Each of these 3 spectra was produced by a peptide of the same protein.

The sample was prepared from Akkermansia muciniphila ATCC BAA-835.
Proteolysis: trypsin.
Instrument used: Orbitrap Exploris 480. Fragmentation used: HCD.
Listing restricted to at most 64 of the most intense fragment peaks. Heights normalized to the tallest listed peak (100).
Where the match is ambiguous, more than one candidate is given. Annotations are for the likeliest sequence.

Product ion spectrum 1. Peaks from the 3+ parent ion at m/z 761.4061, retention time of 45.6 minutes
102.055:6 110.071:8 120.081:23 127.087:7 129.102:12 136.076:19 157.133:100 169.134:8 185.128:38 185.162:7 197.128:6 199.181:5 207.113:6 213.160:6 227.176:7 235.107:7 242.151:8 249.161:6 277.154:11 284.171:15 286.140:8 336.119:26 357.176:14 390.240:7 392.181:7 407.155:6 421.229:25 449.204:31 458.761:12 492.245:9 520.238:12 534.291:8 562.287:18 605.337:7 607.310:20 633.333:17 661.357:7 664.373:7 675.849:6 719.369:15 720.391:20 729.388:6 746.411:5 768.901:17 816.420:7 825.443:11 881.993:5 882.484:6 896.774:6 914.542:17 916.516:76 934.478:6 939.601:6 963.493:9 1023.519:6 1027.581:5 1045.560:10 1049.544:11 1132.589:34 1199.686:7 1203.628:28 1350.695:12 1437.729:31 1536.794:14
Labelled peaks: y(2) = 284.171, y(3) = 421.229, y(4) = 607.310, y(5) = 720.391, y(7) = 916.516, y(7)++ = 458.761, y(8) = 1045.560, y(9) = 1132.589, y(10) = 1203.628, y(11) = 1350.695, y(11)++ = 675.849, y(12) = 1437.729, y(12)++ = 719.369, y(13) = 1536.794, y(13)++ = 768.901, y(14)++ = 825.443, y(15)++ = 881.993, y(18)++ = 1049.544, b(2) = 185.128, b(3) = 242.151, b(4) = 357.176, b(5) = 520.238, b(6) = 633.333, b(7) = 746.411, y(1)-H2O = 129.102, a(2) = 157.133, a(5) = 492.245, int PV-CO = 169.134, int PV = 197.128, int LI-CO = 199.181, int SF-CO = 207.113, int IV = 213.160, int LI = 227.176, int SF = 235.107, int YL-CO = 249.161, int YL = 277.154, int LGD = 286.140, int GDY = 336.119, int YLI = 390.240, int DYL = 392.181, int LGDY = 449.204, immonium E = 102.055, immonium H = 110.071, immonium F = 120.081, immonium Y = 136.076
Possible sequences: {"ALGDYLIVSFASEPVLWHHK": "99%"}

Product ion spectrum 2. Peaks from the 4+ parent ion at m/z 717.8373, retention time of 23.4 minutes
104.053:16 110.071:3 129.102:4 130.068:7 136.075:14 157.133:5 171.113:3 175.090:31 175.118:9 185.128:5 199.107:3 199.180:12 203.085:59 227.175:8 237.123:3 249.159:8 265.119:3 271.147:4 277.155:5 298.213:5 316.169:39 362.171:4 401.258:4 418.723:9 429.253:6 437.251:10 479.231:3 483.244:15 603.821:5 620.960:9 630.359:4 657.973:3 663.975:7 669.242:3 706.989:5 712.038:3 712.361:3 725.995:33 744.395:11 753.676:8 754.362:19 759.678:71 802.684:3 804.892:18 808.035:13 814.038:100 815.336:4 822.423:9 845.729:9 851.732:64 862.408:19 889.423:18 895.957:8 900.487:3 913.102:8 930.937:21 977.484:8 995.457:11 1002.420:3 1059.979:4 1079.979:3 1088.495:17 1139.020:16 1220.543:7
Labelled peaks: y(1) = 175.118, y(3) = 437.251, y(6)++ = 418.723, y(7)++ = 483.244, y(12)++ = 754.362, y(13)++ = 804.892, y(14)++ = 862.408, y(15)++ = 930.937, y(15)+++ = 620.960, y(16)++ = 995.457, y(16)+++ = 663.975, y(17)++ = 1059.979, y(17)+++ = 706.989, y(18)++ = 1088.495, y(18)+++ = 725.995, y(19)++ = 1139.020, y(19)+++ = 759.678, y(20)++ = 1220.543, y(20)+++ = 814.038, y(21)+++ = 851.732, y(22)+++ = 889.423, y(23)+++ = 913.102, b(2) = 203.085, b(3) = 316.169, b(4) = 429.253, y(18)-NH3++ = 1079.979, a(2) = 175.090, a(4) = 401.258, int AI-CO = 157.133, int AI = 185.128, int IL-CO = 199.180, int IL = 227.175, int YT-CO = 237.123, int LY-CO = 249.159, int YT = 265.119, int LY = 277.155, int AIL = 298.213, immonium M = 104.053, immonium H = 110.071, immonium Y = 136.075
Possible sequences: {"MAILYTGEEHDTPKMADEQRDYVR": "99%"}
Probably mixed in: TPYFGVDKEGGTGVNSSAPIR/3 at m/z 718.03, with b(2) = 199.107, b(3) = 362.171, y(6) = 630.359, y(7) = 744.395, y(9) = 900.487

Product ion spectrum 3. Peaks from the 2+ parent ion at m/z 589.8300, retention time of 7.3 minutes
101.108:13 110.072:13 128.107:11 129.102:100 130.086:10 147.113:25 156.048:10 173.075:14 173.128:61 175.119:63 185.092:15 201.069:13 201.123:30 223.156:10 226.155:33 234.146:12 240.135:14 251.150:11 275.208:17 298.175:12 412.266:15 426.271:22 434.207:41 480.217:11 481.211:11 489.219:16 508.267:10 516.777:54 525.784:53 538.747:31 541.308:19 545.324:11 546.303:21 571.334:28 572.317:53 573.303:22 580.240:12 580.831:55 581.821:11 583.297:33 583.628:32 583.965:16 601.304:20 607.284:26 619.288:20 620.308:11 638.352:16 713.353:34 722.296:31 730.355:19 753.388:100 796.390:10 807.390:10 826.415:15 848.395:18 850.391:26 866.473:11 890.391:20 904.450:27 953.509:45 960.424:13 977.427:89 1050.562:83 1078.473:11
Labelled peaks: y(1) = 147.113, y(2) = 275.208, y(3) = 412.266, y(4) = 541.308, y(6) = 753.388, y(7) = 866.473, y(8) = 953.509, y(9) = 1050.562, y(9)++ = 525.784, b(2) = 226.155, b(4) = 426.271, b(6) = 638.352, b(8) = 904.450, b(9)++ = 516.777, y(1)-H2O = 129.102, y(1)-NH3 = 130.086, b(9)-NH3++ = 508.267, a(1) = 101.108, int PSI = 298.175, int PDEHK = 607.284, immonium H = 110.072
Possible sequences: {"KPSIPDEHKK": "99%"}
Probably mixed in: VTSGCNNANAAR/2 at m/z 589.27, with y(1) = 175.119, b(2) = 201.123, y(7) = 730.355, y(9) = 890.391, y(10) = 977.427, y(11) = 1078.473

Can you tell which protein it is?
Cytidyltransferase-related domain protein (Amuc_1591, B2ULM4).

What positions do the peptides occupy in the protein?
ALGDYLIVSFASEPVLWHHK (26-45), KPSIPDEHKK (48-57), MAILYTGEEHDTPKMADEQRDYVR (249-272).

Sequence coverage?
They cover 54 of 363 residues (15%).